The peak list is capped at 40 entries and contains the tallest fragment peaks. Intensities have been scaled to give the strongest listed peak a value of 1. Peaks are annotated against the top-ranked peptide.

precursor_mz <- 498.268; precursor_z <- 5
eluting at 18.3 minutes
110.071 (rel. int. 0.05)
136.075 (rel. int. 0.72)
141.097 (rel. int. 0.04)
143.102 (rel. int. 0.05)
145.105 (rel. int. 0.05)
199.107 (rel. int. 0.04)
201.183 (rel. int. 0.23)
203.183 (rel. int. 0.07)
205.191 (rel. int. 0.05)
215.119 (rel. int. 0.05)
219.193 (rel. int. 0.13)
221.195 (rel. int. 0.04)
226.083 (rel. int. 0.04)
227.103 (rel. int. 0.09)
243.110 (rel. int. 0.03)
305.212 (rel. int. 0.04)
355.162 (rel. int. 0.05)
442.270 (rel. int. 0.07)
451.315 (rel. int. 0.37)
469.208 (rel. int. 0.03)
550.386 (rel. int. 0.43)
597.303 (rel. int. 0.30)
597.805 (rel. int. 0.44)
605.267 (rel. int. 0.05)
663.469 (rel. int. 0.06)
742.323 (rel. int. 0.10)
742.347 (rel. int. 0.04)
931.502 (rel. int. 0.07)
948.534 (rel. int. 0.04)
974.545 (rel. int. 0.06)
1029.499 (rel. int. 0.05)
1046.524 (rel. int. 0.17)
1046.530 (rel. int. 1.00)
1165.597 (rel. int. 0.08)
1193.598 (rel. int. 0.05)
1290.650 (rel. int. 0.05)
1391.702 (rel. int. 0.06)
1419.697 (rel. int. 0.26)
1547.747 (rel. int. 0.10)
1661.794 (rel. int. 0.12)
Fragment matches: 451.315 (y1 +K(+304.21)); 550.386 (y2 +V); 663.469 (y3 +I); 442.270 (b1 +(+304.21)-H); 931.502 (b5); 1046.530 (b6 +D); 1193.598 (b7 +F); 597.303 (b7++); 1290.650 (b8 +P); 1419.697 (b9 +E); 1547.747 (b10 +Q); 1661.794 (b11 +N); 1029.499 (b6-NH3); 1165.597 (a7); 1391.702 (a9); 199.107 (internal PE-CO); 227.103 (internal PE); 243.110 (internal QN); 355.162 (internal PEQ); 110.071 (immonium H); 136.075 (immonium Y); 305.212 (intact tag)
Peptide: (+304.21)-HFRGEDFPEQNYIVK(+304.21)
Probability correct: 99%
Modified residues: an iTRAQ 8-plex tag on the N-terminus and an iTRAQ 8-plex tag on K15
Formula: C100[13C]14H171N29[15N]2O31
Matched intensity: 71%
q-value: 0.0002
From protein: Formate dehydrogenase, mitochondrial (Ahy_A05g022553, A0A444Z225)
Taxon: Arachis hypogaea
Precursor neutral mass: 2486.304 Da
Residues the ladder does not order: F2-E5

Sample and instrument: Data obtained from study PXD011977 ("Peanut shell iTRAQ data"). The material is from Arachis hypogaea. The sample: run type: fraction series; material: shell; extract: high-pH reversed-phase peptide fraction; itraq channels: mixed treatment conditions. The protease used was trypsin. Spectra from TripleTOF 5600.